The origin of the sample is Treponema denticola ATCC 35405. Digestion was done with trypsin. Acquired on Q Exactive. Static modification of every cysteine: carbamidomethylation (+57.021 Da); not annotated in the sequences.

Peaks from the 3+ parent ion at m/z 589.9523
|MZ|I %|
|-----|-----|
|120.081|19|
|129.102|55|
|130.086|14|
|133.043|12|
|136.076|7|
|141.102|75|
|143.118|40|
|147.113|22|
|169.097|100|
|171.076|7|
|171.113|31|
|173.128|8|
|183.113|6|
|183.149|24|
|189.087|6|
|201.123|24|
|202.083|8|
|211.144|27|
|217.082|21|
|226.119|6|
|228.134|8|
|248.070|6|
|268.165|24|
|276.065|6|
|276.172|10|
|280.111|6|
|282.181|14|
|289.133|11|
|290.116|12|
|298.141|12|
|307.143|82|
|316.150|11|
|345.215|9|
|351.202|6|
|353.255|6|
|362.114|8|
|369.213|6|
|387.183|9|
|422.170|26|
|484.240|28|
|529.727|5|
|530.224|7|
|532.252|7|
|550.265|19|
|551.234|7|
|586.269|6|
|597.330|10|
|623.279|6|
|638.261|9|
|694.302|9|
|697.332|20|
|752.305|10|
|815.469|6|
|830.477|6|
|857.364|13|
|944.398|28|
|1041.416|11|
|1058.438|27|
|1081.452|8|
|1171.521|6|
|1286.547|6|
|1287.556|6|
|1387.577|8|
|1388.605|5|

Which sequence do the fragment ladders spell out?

At charge 3+, a precursor m/z of 589.9523 gives a neutral mass of 1766.835 Da.

Start at 19.018 (water plus a proton) and follow the y series from the C-terminus:
y1 147.113: +128.095 = K
y2 307.143: +160.030 = C(+57.02)
y3 422.170: +115.027 = D
y4 550.265: +128.095 = K
y5 697.332: +147.067 = F
y6 857.364: +160.032 = C(+57.02)
y7 944.398: +87.034 = S
y8 1058.438: +114.040 = N
y9 1171.521: +113.083 = L/I
y10 1286.547: +115.026 = D
From: last y ion; to: whole peptide (MH+); difference: 481.30 = a gap that this step does not resolve

For the b series, read from the N-terminus and start from a proton (1.007):
b2 211.144: +210.137 = a gap that may be L/I + P (this step gives no order)
b3 282.181: +71.037 = A
b 597.330: +315.149 = a gap that this step does not resolve

Across the two ladders, b 282.181 to the complement of y 1286.547: 200.12 = a gap that may be L/I + S, or T + V (this step gives no order)

What the steps support is (210.137 Da)A(200.12 Da)DLNSCFKDCK; they leave the rest open. L stands for leucine or isoleucine, which have the same mass.

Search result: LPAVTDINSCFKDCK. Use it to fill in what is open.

The gap of 210.137 is LP, calculated 210.137.
The gap of 200.12 is VT, calculated 200.116.
The peptide's calculated mass is 1766.833 Da.

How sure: confident
Assignments: 120.081 -> imm(F); 129.102 -> y1-H2O; 130.086 -> y1-NH3; 133.043 -> imm(C(cam)); 147.113 -> y1; 183.149 -> a2; 211.144 -> b2; 268.165 -> internal PAV; 282.181 -> b3; 289.133 -> y2-H2O; 290.116 -> y2-NH3; 298.141 -> internal VTD-H2O; 307.143 -> y2; 316.150 -> internal VTD; 362.114 -> internal NSC; 369.213 -> internal PAVT; 422.170 -> y3; 484.240 -> internal PAVTD; 529.727 -> y8++; 530.224 -> y8++ isotope; 532.252 -> y4-H2O; 550.265 -> y4; 586.269 -> y9++; 597.330 -> b6; 694.302 -> y11++; 697.332 -> y5; 857.364 -> y6; 944.398 -> y7; 1041.416 -> y8-NH3; 1058.438 -> y8; 1171.521 -> y9; 1286.547 -> y10; 1287.556 -> y10 isotope